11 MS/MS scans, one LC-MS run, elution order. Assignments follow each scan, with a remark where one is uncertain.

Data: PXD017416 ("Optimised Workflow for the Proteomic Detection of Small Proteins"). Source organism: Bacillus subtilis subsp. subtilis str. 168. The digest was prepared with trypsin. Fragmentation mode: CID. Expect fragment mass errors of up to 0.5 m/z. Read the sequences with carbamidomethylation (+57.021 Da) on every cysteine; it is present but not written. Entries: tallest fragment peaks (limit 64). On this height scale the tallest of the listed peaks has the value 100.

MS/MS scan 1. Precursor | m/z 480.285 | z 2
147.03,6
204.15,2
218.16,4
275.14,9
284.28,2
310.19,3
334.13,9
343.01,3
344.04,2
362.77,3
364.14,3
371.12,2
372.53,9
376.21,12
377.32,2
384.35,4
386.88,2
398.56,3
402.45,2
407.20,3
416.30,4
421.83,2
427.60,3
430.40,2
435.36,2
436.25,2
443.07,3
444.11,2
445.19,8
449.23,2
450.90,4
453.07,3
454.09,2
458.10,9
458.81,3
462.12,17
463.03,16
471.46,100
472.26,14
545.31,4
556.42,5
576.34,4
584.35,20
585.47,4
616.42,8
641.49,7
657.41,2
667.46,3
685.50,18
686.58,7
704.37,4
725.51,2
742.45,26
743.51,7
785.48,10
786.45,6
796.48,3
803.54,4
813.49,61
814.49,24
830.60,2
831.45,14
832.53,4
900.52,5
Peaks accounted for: {"y1 +K": 147.03, "y2 +A": 218.16, "y3 +G": 275.14, "y4 +T": 376.21, "y6 +SL": 576.34, "y7 +Q": 704.37, "y8 +V": 803.54, "b3 +RVQ": 384.35, "b5 +SL": 584.35, "b6 +T": 685.50, "b7 +G": 742.45, "b8 +A": 813.49, "b6-H2O": 667.46, "b8-NH3": 796.48, "a6": 657.41, "y8-H2O or a8": 785.48, "parent-H2O++": 471.46, "y4 isotope": 377.32, "b5 isotope": 585.47, "b6 isotope": 686.58, "b7 isotope": 743.51, "b8 isotope": 814.49}
Ranked matches:
1. RVQSLTGAK | 0.99
Backbone bonds with an ion: 7 of 8 | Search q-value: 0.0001

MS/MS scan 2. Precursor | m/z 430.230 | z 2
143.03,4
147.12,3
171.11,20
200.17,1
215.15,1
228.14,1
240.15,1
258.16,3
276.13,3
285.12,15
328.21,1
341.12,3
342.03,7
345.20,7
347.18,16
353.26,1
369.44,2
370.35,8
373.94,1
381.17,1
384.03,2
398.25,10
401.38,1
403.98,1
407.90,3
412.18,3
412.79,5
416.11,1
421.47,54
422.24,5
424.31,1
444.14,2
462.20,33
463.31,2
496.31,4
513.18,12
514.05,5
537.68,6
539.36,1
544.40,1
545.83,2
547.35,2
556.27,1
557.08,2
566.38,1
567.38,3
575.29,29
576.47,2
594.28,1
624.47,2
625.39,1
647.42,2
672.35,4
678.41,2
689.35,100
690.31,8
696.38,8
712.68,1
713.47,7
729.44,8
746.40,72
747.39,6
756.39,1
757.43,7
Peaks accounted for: {"y1 +K": 147.12, "y2 +E": 276.13, "y3 +A": 347.18, "y4 +D": 462.20, "y5 +L": 575.29, "y6 +N": 689.35, "y6++": 345.20, "y7 +G": 746.40, "b2 +LG": 171.11, "b3 +N": 285.12, "b4 +L": 398.25, "b5 +D": 513.18, "b7 +AE": 713.47, "y2-H2O": 258.16, "y6-NH3": 672.35, "b5-NH3": 496.31, "b6-NH3": 567.38, "b7-NH3": 696.38, "a2": 143.03, "parent-H2O++": 421.47, "y4 isotope": 463.31, "b5 isotope": 514.05, "y5 isotope": 576.47, "y6 isotope": 690.31, "y7 isotope": 747.39}
Ranked matches:
1. LGNLDAEK | 0.99
Backbone bonds with an ion: 7 of 7 | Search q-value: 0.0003

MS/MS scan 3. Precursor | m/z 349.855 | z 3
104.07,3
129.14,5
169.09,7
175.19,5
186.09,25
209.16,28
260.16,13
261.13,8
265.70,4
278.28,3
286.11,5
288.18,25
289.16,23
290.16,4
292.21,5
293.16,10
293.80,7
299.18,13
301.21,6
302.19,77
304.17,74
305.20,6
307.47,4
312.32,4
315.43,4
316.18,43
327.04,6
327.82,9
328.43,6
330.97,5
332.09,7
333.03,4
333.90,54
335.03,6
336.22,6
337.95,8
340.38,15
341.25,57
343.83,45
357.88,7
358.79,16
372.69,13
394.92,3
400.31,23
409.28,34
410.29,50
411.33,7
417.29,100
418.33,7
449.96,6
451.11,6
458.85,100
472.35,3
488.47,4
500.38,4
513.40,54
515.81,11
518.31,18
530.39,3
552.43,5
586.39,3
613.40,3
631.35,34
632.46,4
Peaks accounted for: {"y1 +R": 175.19, "y2 +E": 304.17, "y3 +I": 417.29, "y3++": 209.16, "y4 +I": 530.39, "y4++": 265.70, "y7++ +KEE": 458.85, "b2 +MK": 260.16, "b4 +EE": 518.31, "b5 +I": 631.35, "b5++": 316.18, "b6++ +I": 372.69, "y3-NH3": 400.31, "parent-H2O+++": 343.83, "y3 isotope": 418.33, "b5 isotope": 632.46}
Ranked matches:
1. MKEEIIER | 0.99
Backbone bonds with an ion: 6 of 7 | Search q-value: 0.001

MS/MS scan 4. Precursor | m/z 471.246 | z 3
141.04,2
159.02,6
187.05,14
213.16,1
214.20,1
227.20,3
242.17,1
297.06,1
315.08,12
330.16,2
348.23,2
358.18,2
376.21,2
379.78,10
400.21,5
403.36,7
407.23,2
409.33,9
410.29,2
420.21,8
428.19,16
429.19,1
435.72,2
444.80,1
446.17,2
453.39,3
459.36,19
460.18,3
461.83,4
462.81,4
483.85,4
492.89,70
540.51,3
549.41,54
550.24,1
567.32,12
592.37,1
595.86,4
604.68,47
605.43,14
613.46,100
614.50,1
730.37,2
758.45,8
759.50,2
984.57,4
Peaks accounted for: {"y6": 758.45, "y6++": 379.78, "y8 +PE": 984.57, "y8++": 492.89, "y9++ +L": 549.41, "y10++ +Q": 613.46, "y10+++": 409.33, "b2 +GE": 187.05, "b3 +Q": 315.08, "b4 +L": 428.19, "a2": 159.02, "a4": 400.21, "y6 isotope": 759.50}
Ranked matches:
1. GEQLPEPTLHYK | 0.90
Backbone bonds with an ion: 4 of 11 | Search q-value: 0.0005

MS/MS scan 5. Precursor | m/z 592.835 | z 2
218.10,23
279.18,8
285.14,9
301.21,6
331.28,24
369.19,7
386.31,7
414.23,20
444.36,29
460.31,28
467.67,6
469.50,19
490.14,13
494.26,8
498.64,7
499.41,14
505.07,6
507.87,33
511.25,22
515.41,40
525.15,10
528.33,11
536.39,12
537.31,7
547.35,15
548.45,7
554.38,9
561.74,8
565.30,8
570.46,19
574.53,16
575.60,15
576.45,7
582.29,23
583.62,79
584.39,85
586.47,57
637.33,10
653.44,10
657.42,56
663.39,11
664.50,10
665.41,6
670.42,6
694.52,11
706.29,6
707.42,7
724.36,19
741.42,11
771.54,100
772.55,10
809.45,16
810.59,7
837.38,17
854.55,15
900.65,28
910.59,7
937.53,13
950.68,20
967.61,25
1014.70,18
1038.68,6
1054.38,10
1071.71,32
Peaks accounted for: {"y2 +AK": 218.10, "y3 +I": 331.28, "y4 +L": 444.36, "y5 +A": 515.41, "y6 +A": 586.47, "y7 +A": 657.42, "y8 +N": 771.54, "y9 +E": 900.65, "y10 +N": 1014.70, "y10++": 507.87, "y11 +G": 1071.71, "y11++": 536.39, "b3 +IGN": 285.14, "b4 +E": 414.23, "b5 +N": 528.33, "b7 +AA": 670.42, "b8 +A": 741.42, "b9 +L": 854.55, "b10 +I": 967.61, "b11 +A": 1038.68, "b5-NH3": 511.25, "b6-NH3": 582.29, "b7-NH3": 653.44, "b8-NH3": 724.36, "b9-NH3": 837.38, "parent-H2O++": 583.62, "y8 isotope": 772.55}
Ranked matches:
1. IGNENAAALIAK | 0.99
Backbone bonds with an ion: 11 of 11 | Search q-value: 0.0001

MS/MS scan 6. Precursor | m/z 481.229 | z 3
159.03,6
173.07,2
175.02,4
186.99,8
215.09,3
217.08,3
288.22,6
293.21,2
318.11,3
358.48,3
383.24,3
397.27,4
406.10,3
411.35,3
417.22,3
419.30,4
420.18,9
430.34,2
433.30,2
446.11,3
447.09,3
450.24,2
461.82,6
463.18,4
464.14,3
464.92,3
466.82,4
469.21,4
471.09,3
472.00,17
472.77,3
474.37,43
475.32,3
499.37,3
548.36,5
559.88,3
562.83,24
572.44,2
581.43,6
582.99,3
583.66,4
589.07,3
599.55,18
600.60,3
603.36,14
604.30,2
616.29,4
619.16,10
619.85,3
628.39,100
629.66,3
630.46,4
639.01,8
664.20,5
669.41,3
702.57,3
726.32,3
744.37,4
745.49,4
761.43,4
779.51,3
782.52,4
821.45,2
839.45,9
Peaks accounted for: {"y2 +IR": 288.22, "y3 +E": 417.22, "y4 +G": 474.37, "y5 +E": 603.36, "y10++": 562.83, "y11++ +M": 628.39, "b2 +DA": 186.99, "b3 +M": 318.11, "b4 +D": 433.30, "b6 +HV": 669.41, "b7 +G": 726.32, "b8 +L": 839.45, "b8++": 420.18, "y4 isotope": 475.32, "y5 isotope": 604.30}
Ranked matches:
1. DAMDHVGLEGEIR | 0.99
Backbone bonds with an ion: 9 of 12 | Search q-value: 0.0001

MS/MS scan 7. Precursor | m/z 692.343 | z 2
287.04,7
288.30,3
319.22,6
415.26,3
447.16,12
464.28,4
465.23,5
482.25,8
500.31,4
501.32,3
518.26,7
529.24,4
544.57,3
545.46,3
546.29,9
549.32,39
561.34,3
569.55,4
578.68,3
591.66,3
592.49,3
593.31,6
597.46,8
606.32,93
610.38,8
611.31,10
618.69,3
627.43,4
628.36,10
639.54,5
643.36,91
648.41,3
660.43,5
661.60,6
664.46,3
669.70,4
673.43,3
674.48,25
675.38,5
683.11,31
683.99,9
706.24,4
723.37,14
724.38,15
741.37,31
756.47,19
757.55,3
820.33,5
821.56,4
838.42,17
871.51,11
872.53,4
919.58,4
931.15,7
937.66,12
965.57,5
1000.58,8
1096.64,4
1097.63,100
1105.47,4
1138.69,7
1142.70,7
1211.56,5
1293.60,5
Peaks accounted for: {"y2 +LR": 288.30, "y4 +EE": 546.29, "y5 +P": 643.36, "y6 +I": 756.47, "y7 +D": 871.51, "y8 +E": 1000.58, "y9 +P": 1097.63, "y9++": 549.32, "y10 +N": 1211.56, "y10++": 606.32, "b3 +TAN": 287.04, "b6 +PED": 628.36, "b7 +I": 741.37, "b8 +P": 838.42, "b10 +EE": 1096.64, "y4-NH3": 529.24, "b6-H2O": 610.38, "b6-NH3": 611.31, "b7-H2O": 723.37, "b7-NH3": 724.38, "b8-H2O": 820.33, "parent-H2O++": 683.11, "y6 isotope": 757.55, "y7 isotope": 872.53}
Ranked matches:
1. TANPEDIPEELR | 0.99
Backbone bonds with an ion: 8 of 11 | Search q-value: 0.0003

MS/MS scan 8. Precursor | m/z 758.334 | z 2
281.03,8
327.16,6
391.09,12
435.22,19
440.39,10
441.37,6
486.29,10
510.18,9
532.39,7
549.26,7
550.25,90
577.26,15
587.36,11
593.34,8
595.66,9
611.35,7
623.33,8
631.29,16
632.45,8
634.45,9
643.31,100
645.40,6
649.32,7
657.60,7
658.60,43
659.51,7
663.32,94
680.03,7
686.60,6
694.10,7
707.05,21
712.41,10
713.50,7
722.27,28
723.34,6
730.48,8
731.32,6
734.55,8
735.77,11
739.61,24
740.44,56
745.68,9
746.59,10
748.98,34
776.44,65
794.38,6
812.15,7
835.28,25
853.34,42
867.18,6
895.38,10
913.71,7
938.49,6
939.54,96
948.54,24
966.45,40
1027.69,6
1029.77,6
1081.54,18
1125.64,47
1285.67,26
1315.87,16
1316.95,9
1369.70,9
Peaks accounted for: {"y3 +CQK": 435.22, "y4 +D": 550.25, "y5 +I": 663.32, "y6 +I": 776.44, "y7 +Y": 939.54, "y8 +W": 1125.64, "y9 +C": 1285.67, "y9++": 643.31, "b3 +TEC": 391.09, "b4 +W": 577.26, "b5 +Y": 740.44, "b6 +I": 853.34, "b7 +I": 966.45, "b8 +D": 1081.54, "b10 +CQ": 1369.70, "y4-H2O": 532.39, "y5-H2O": 645.40, "y9-H2O++": 634.45, "b5-H2O": 722.27, "b7-H2O": 948.54, "a4": 549.26, "a7": 938.49, "parent-H2O++": 748.98, "b5-H2O isotope": 723.34}
Ranked matches:
1. TECWYIIDCQK | 0.99
Backbone bonds with an ion: 8 of 10 | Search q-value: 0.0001

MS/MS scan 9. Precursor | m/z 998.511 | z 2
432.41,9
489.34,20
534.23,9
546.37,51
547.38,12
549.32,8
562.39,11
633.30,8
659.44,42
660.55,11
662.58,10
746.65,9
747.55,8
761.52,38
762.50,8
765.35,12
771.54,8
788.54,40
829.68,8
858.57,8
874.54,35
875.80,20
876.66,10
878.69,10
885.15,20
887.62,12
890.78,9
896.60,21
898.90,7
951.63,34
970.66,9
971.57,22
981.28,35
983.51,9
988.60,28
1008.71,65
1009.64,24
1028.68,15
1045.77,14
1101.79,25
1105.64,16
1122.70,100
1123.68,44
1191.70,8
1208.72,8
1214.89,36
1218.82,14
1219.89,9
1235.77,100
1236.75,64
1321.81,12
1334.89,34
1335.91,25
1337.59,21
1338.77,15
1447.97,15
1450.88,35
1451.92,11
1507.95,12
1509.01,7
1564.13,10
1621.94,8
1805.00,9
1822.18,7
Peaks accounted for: {"y4": 432.41, "y5 +G": 489.34, "y6 +G": 546.37, "y7 +L": 659.44, "y8 +E": 788.54, "y9 +Y": 951.63, "y10 +G": 1008.71, "y11 +N": 1122.70, "y12 +L": 1235.77, "y13 +V": 1334.89, "y14 +L": 1447.97, "y17++ +AYD": 898.90, "b5": 549.32, "b6 +L": 662.58, "b7 +V": 761.52, "b8 +L": 874.54, "b9 +N": 988.60, "b10 +G": 1045.77, "b11 +Y": 1208.72, "b13 +EL": 1450.88, "b14 +G": 1507.95, "b16 +GG": 1621.94, "b18 +SI": 1822.18, "y8-NH3": 771.54, "y11-NH3": 1105.64, "y12-NH3": 1218.82, "b9-H2O": 970.66, "b9-NH3": 971.57, "b10-NH3": 1028.68, "b11-NH3": 1191.70, "b18-NH3": 1805.00, "y6 isotope": 547.38, "y7 isotope": 660.55, "b7 isotope": 762.50, "y10 isotope": 1009.64, "y11 isotope": 1123.68, "y12-NH3 isotope": 1219.89, "y12 isotope": 1236.75, "y13 isotope": 1335.91, "b13 isotope": 1451.92, "b14 isotope": 1509.01}
Ranked matches:
1. AQAYDLVLNGYELGGGSIR | 0.99
Backbone bonds with an ion: 14 of 18 | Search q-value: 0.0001

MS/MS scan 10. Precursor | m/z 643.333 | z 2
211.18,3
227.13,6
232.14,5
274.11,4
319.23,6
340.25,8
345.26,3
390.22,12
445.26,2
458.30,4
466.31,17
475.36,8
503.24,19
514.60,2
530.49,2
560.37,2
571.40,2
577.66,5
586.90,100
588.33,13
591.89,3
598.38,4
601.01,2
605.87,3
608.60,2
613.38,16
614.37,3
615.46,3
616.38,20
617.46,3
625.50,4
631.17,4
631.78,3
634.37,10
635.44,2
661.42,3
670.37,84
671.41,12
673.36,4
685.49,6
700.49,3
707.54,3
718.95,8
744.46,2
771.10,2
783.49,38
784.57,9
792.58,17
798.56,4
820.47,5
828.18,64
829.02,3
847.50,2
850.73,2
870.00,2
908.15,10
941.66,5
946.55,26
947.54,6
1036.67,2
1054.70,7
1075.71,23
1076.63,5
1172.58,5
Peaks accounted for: {"y2 +GR": 232.14, "y3 +S": 319.23, "y4 +F": 466.31, "y5 +F": 613.38, "y6 +G": 670.37, "y7 +L": 783.49, "y8 +Y": 946.55, "y9 +E": 1075.71, "y10 +P": 1172.58, "y10++": 586.90, "b2 +LP": 211.18, "b3 +E": 340.25, "b4 +Y": 503.24, "b5 +L": 616.38, "b6 +G": 673.36, "b7 +F": 820.47, "b9 +FS": 1054.70, "b5-H2O": 598.38, "b9-H2O": 1036.67, "a4": 475.36, "a5": 588.33, "a7": 792.58, "parent-H2O++": 634.37, "y5 isotope": 614.37, "b5 isotope": 617.46, "y6 isotope": 671.41, "y7 isotope": 784.57, "y8 isotope": 947.54, "y9 isotope": 1076.63}
Ranked matches:
1. LPEYLGFFSGR | 0.99
Backbone bonds with an ion: 9 of 10 | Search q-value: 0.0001

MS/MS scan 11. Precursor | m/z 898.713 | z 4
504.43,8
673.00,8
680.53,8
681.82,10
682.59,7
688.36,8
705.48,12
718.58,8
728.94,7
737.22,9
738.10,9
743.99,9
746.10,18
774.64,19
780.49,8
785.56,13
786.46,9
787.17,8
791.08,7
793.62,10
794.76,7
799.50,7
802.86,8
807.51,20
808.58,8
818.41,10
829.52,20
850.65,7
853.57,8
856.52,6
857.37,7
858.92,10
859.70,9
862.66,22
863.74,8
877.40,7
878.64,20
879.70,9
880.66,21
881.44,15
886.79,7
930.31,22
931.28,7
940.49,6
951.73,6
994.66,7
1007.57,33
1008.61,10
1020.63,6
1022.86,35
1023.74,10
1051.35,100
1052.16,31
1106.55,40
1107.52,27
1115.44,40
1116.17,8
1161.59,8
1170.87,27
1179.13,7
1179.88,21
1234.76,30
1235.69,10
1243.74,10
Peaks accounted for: {"y6": 705.48, "y13++": 728.94, "y14++ +I": 785.56, "y17++ +AAF": 930.31, "y19++ +GQ": 1022.86, "y20++ +G": 1051.35, "y21++ +Q": 1115.44, "y21+++": 743.99, "y22++ +Q": 1179.13, "b8": 807.51, "b9 +A": 878.64, "b10 +E": 1007.57, "b10++": 504.43, "b12 +VQ": 1234.76, "b14++ +QQ": 746.10, "b15++ +G": 774.64, "b32+++ or b11": 1106.55, "b8 isotope": 808.58, "b9 isotope": 879.70, "b10 isotope": 1008.61, "b12 isotope": 1235.69}
Ranked matches:
1. TTVALHAIAEVQQQGGQAAFIDAEHALDPVYAQK selected as M+1 | 0.70
2. TTVALHAIAEVQEKGGQAAFIDAEHALDPVYAQK | 0.20